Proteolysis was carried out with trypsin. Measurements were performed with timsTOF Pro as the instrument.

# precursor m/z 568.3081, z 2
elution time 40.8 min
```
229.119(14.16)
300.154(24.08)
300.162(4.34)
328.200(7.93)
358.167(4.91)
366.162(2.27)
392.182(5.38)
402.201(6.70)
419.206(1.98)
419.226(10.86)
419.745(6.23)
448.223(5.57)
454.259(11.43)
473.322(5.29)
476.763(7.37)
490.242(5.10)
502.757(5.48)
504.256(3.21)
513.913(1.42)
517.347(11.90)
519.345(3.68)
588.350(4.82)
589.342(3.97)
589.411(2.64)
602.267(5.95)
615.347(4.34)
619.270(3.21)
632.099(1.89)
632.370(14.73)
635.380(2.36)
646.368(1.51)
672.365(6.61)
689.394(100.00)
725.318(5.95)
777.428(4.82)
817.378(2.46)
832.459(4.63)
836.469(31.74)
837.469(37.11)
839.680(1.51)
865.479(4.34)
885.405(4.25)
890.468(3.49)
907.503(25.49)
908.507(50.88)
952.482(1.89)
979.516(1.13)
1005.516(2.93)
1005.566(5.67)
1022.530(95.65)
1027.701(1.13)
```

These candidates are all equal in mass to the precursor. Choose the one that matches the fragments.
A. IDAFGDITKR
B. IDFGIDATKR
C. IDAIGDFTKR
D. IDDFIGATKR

Candidate A.

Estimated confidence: 0.99
Peak assignments: 517.347 [y4]; 632.370 [y5]; 689.394 [y6]; 836.469 [y7]; 907.503 [y8]; 454.259 [y8^2]; 1022.530 [y9]; 229.119 [b2]; 300.154 [b3]; 619.270 [b6]; 615.347 [y5-NH3]; 672.365 [y6-NH3]; 890.468 [y8-NH3]; 1005.516 [y9-NH3]; 502.757 [y9-H2O^2]